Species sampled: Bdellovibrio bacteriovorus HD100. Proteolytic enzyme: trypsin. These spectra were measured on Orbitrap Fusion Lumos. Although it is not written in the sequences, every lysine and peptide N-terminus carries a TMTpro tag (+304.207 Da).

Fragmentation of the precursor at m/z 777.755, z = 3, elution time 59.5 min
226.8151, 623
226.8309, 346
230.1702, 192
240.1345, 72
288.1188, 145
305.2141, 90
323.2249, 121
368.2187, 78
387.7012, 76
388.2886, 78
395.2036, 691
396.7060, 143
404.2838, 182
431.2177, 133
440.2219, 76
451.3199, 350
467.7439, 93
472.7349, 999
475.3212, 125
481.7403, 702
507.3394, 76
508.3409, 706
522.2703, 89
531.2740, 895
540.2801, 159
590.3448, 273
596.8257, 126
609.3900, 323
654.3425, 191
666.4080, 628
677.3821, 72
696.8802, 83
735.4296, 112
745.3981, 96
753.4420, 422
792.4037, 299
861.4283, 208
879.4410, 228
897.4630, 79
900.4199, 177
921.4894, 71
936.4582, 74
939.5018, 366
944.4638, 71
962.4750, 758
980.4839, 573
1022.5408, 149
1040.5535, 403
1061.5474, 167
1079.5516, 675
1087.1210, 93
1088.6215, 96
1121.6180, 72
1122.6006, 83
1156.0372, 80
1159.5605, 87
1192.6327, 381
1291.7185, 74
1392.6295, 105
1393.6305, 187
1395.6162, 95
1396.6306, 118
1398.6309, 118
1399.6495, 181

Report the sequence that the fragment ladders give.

Given a precursor m/z of 777.755 and a charge of 3+, the neutral mass equals 2330.243 Da.

In the y series, reading runs from the C-terminus and begins at water plus a proton (19.018):
y1 451.3199: +432.3021 = K(+304.21)
y2 508.3409: +57.0210 = G
y3 609.3900: +101.0491 = T
y4 666.4080: +57.0180 = G
y5 753.4420: +87.0340 = S
y? 939.5018: +186.0598 = a gap that could be W, or A + D, or E + G
y? 1040.5535: +101.0517 = T
Remaining mass between the last y ion and MH+: 1290.70 = an unread stretch

b ladder, starting at 1.007 for a proton, read from the N-terminus:
b1 404.2838: +403.2765 = V with the terminal +304.21
b2 475.3212: +71.0374 = A
b3 590.3448: +115.0236 = D
b4 677.3821: +87.0373 = S
b5 792.4037: +115.0216 = D
b6 879.4410: +87.0373 = S
b7 980.4839: +101.0429 = T
b8 1079.5516: +99.0677 = V
b9 1192.6327: +113.0811 = L/I
b10 1291.7185: +99.0858 = V

Putting the steps together: VADSDSTVLVT[186.0598]SGTGK. This is not a full sequence. I and L are not distinguished.

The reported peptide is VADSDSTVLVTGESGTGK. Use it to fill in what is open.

186.0598 Da is GE, whose residues add up to 186.064.
The peptide's calculated mass is 2330.246 Da.

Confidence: 99%
Fragment assignments: int TGE = 288.1188, cleaved tag = 305.2141, y5-18^2 = 368.2187, b1 = 404.2838, y1 = 451.3199, b2 = 475.3212, y2 = 508.3409, b3 = 590.3448, y3 = 609.3900, y4 = 666.4080, b4 = 677.3821, y5-18 = 735.4296, y5 = 753.4420, b5 = 792.4037, b6-18 = 861.4283, b6 = 879.4410, y7-18 = 921.4894, y7 = 939.5018, b7-18 = 962.4750, b7 = 980.4839, y8-18 = 1022.5408, y8 = 1040.5535, b8-18 = 1061.5474, b8 = 1079.5516, y9-18 = 1121.6180, y9-17 = 1122.6006, b9 = 1192.6327, b10 = 1291.7185
Likely co-fragmented peptide: YADVGSFDYGR (2+, m/z 777.38): y3 = 395.2036, b3 = 654.3425, b6 = 897.4630, y8 = 900.4199, b8 = 1159.5605